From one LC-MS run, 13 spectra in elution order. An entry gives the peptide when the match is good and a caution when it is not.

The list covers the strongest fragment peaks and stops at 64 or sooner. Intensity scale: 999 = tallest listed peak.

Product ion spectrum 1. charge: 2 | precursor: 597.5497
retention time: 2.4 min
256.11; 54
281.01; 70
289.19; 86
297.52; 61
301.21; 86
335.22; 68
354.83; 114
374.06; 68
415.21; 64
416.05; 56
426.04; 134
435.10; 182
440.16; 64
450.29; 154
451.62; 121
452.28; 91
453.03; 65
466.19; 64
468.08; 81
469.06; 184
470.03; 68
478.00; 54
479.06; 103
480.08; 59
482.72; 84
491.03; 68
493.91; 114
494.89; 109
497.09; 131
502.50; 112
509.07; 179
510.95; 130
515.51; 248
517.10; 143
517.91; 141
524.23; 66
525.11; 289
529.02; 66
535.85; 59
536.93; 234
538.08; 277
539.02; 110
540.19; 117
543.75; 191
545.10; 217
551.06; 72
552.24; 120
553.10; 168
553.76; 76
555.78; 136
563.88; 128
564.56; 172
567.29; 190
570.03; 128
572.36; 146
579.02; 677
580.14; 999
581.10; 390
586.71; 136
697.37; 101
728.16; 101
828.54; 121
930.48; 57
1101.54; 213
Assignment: not identified

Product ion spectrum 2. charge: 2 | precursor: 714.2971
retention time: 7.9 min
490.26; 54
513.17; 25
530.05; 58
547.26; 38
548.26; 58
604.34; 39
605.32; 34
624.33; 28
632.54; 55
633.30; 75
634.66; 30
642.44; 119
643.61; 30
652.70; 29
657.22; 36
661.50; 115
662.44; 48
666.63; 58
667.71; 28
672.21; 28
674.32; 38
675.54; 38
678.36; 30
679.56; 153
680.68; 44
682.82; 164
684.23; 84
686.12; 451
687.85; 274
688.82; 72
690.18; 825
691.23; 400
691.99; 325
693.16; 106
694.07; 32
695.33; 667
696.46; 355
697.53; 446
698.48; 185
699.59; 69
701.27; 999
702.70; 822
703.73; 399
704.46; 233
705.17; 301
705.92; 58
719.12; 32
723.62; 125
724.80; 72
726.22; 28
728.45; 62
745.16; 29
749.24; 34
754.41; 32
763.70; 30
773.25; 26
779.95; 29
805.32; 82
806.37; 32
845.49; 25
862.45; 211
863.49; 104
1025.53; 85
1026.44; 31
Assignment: not identified

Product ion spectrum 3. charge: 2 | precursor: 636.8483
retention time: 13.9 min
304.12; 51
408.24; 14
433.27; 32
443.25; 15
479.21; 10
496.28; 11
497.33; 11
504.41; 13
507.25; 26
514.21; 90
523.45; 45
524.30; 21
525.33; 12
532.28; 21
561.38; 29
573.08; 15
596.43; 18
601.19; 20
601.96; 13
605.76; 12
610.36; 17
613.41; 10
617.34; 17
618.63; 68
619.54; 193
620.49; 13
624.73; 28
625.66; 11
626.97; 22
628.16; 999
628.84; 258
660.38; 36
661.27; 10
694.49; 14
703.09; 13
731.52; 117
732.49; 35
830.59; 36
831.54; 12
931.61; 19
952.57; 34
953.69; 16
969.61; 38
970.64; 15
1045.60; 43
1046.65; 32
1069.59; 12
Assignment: QETIRVLEER
Confidence in the match: less likely, 15%
Other candidates: ILSLDAEEARR (less likely, 5%)
Fragment assignments (top candidate): {"304.12": "y2", "433.27": "y3", "628.16": "p-H2O 2+", "952.57": "b8-NH3", "953.69": "b8-NH3 13C", "969.61": "b8", "970.64": "b8 13C"}

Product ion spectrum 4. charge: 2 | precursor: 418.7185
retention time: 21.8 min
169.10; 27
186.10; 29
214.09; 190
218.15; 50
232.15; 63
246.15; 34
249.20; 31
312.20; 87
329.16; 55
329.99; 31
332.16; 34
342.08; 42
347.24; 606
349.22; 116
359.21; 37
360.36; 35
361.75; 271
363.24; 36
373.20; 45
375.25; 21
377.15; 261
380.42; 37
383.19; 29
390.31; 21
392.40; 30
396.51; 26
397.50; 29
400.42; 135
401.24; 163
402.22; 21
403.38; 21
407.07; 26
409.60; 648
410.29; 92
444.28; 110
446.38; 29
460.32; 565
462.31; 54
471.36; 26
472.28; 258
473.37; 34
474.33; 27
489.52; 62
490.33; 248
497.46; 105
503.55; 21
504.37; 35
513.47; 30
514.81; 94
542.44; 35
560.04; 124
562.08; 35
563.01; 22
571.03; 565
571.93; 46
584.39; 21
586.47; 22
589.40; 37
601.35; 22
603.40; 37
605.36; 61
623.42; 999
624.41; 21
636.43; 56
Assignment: GGVYIDGR
Confidence in the match: highly likely, 90%
Monoisotopic mass: 835.4188 Da
Error: +4.3 ppm
Fragment assignments: {"214.09": "b3", "232.15": "y2", "312.20": "y5 2+", "347.24": "y3", "349.22": "a4", "359.21": "b4-H2O", "361.75": "y6 2+", "377.15": "b4", "409.60": "p-H2O 2+", "460.32": "y4", "472.28": "b5-H2O", "473.37": "b5-H2O 13C", "490.33": "b5", "623.42": "y5", "624.41": "y5 13C"}

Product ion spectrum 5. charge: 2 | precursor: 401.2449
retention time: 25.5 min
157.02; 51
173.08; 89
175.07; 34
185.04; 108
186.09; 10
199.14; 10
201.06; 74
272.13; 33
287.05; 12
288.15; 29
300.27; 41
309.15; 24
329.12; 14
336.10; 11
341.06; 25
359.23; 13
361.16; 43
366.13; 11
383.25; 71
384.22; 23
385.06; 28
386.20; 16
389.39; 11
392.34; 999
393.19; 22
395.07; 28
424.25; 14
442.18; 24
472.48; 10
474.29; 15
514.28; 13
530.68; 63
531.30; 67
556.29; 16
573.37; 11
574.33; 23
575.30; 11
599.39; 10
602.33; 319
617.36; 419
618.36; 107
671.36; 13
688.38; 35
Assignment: LASEIIR
Confidence in the match: more likely than not, 75%
Fragment assignments: {"175.07": "y1", "185.04": "b2", "272.13": "b3", "288.15": "y2", "309.15": "y5 2+", "392.34": "p-H2O 2+", "617.36": "y5", "618.36": "y5 13C", "688.38": "y6"}

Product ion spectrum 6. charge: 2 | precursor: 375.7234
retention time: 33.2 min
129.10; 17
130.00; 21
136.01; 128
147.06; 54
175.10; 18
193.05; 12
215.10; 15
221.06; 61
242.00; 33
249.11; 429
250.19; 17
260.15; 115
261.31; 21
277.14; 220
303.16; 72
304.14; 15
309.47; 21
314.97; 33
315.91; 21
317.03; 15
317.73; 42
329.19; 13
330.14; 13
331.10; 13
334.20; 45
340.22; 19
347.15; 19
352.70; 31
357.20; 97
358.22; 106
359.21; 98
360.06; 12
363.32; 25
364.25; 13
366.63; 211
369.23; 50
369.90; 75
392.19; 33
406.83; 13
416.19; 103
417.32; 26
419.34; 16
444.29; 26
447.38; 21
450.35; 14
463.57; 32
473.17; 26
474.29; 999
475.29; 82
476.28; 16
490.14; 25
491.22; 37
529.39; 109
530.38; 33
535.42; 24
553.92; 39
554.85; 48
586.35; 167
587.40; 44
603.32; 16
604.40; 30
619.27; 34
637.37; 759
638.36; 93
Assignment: no peptide assigned

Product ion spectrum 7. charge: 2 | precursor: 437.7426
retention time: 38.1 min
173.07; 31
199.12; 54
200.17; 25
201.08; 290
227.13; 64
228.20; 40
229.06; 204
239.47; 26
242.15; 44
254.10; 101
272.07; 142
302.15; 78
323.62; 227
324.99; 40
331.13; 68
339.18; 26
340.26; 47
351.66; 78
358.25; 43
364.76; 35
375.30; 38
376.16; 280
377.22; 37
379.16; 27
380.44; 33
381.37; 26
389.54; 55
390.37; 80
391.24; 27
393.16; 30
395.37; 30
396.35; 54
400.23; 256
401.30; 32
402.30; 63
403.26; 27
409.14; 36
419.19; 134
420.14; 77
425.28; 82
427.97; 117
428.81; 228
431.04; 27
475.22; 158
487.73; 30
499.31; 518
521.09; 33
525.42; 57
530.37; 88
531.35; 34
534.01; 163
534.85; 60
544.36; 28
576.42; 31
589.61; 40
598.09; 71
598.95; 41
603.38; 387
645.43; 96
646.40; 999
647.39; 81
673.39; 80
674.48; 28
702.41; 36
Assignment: DLFVQPR
Confidence in the match: highly likely, 85%
Monoisotopic mass: 873.4709 Da
Error: -0.2 ppm
Fragment assignments: {"201.08": "a2", "229.06": "b2", "254.10": "y2-H2O", "272.07": "y2", "323.62": "y5 2+", "358.25": "b3-H2O", "376.16": "b3", "377.22": "b3 13C", "400.23": "y3", "401.30": "y3 13C", "428.81": "p-H2O 2+", "475.22": "b4", "499.31": "y4", "603.38": "b5", "646.40": "y5", "647.39": "y5 13C"}

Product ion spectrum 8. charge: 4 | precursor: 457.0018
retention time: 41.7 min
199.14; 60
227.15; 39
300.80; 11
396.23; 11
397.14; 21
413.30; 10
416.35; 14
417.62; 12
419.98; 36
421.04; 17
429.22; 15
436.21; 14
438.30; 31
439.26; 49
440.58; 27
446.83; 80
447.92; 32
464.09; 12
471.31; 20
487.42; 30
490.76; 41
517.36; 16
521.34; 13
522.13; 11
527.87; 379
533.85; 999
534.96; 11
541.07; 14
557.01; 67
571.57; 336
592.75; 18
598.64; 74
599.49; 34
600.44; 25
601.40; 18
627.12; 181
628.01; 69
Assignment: LIEDNKADYYLALRK
Confidence in the match: highly likely, 95%
Monoisotopic mass: 1823.9781 Da
Error: -0.0 ppm
Fragment assignments: {"199.14": "a2", "227.15": "b2", "487.42": "y4", "527.87": "y13-H2O 3+", "533.85": "y13 3+", "557.01": "y9 2+", "571.57": "y14 3+"}

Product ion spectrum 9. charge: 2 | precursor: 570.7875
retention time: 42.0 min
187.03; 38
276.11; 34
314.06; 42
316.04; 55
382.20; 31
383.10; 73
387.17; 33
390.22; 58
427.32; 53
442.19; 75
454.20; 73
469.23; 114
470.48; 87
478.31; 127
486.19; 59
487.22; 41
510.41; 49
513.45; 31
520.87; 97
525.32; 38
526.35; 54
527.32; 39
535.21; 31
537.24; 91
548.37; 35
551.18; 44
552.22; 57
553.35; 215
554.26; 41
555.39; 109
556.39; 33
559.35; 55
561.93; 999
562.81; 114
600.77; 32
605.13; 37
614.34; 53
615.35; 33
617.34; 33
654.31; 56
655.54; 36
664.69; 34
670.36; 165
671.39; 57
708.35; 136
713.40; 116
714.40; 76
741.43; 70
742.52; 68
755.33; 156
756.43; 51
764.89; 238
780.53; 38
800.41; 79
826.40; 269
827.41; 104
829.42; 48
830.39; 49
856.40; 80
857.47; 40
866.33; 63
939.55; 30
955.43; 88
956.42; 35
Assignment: not identified

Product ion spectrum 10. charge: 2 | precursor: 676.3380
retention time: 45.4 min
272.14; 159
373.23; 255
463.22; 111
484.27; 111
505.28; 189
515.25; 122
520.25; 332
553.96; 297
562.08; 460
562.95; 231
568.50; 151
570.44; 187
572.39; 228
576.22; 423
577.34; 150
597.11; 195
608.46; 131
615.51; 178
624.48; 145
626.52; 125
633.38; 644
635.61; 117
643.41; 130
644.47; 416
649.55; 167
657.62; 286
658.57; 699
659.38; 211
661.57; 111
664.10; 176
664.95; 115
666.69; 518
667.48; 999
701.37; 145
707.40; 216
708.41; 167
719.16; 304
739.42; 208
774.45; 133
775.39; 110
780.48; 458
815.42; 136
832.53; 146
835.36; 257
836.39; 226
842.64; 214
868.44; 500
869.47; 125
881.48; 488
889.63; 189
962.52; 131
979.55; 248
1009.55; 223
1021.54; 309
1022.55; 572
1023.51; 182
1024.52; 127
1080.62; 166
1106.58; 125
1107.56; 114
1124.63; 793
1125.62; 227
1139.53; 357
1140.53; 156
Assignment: NIDQTFLM[+15.9949]TPR
Confidence in the match: almost certain, 99%
Monoisotopic mass: 1350.6602 Da
Error: +0.9 ppm
Fragment assignments: {"272.14": "y2", "373.23": "y3", "505.28": "y8 2+", "520.25": "y4", "572.39": "b5", "633.38": "y5", "667.48": "p-H2O 2+", "701.37": "b6-H2O", "780.48": "y6", "815.42": "b7-NH3", "832.53": "b7", "881.48": "y7", "962.52": "b8-NH3", "979.55": "b8", "1009.55": "y8", "1080.62": "b9", "1106.58": "y9-H2O", "1124.63": "y9", "1125.62": "y9 13C"}

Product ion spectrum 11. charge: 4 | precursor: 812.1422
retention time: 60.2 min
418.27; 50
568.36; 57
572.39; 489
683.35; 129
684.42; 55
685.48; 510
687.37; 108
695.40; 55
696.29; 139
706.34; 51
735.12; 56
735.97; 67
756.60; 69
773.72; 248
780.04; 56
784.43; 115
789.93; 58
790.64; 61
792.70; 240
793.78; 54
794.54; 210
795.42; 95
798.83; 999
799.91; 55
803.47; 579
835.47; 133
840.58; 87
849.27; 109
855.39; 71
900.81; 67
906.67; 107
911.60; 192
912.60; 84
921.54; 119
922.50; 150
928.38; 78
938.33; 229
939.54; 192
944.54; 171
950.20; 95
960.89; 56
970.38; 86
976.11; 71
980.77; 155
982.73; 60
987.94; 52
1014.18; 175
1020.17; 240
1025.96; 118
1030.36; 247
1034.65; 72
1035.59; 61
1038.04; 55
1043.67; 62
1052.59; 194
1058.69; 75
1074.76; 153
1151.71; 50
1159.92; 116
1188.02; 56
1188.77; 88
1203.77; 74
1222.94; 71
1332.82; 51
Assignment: VANLLESDYPKDKLEIMVGSDGSTDETYR
Confidence in the match: highly likely, 95%
Monoisotopic mass: 3244.5446 Da
Error: -1.5 ppm
Fragment assignments: {"568.36": "y4", "683.35": "y5", "684.42": "y5 13C", "687.37": "b18 3+", "773.72": "b21 3+", "784.43": "y6", "792.70": "b22 3+", "840.58": "y22 3+", "928.38": "y8", "970.38": "b27 3+", "980.77": "b17 2+", "1025.96": "y27 3+", "1030.36": "b18 2+", "1058.69": "b19 2+", "1159.92": "b21 2+", "1188.02": "b22 2+"}

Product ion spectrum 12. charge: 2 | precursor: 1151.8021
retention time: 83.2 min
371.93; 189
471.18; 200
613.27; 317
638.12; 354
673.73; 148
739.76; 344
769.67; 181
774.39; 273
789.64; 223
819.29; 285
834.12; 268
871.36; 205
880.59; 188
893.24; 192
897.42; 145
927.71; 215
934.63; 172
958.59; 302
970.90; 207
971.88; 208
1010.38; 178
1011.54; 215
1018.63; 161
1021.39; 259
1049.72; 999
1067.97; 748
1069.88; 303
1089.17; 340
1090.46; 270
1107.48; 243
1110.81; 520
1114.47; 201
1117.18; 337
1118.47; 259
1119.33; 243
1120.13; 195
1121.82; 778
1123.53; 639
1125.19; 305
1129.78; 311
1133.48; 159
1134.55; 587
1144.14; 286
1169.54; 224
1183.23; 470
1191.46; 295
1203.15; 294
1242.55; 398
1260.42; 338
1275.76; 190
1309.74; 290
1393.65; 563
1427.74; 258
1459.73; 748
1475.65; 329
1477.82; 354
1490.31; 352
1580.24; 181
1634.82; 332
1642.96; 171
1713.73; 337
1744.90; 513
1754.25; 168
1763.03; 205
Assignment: unidentified

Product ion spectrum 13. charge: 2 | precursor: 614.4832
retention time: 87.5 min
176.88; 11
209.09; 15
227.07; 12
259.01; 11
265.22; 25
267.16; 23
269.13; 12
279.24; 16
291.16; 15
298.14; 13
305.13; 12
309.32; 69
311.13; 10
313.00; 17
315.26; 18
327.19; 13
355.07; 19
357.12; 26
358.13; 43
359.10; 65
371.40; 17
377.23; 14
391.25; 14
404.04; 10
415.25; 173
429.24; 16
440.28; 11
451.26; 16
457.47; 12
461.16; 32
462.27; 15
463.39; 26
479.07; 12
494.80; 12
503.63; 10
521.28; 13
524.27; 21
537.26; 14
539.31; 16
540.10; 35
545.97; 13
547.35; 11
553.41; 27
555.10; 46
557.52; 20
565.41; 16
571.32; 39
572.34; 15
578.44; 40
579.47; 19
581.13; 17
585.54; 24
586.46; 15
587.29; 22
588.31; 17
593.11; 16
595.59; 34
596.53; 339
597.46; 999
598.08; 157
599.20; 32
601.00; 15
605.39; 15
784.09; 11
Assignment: unassigned

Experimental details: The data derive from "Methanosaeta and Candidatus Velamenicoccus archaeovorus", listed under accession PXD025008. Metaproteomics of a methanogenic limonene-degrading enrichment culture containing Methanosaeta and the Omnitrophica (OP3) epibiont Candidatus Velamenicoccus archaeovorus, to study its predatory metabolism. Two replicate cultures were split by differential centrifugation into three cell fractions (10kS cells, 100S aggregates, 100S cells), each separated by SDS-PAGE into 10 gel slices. Sample conditions: run type: fraction series; organism: Methanosaeta and Candidatus Velamenicoccus archaeovorus (enrichment culture); material: cells; medium: methanogenic medium with limonene as carbon source; extract: 10 000 S pellet (10kS cells); fraction: gel slice 01. The enzyme used for digestion was trypsin. Note that the data were acquired on LTQ Orbitrap Velos with CID fragmentation. Expect fragment mass errors of up to 0.5 m/z.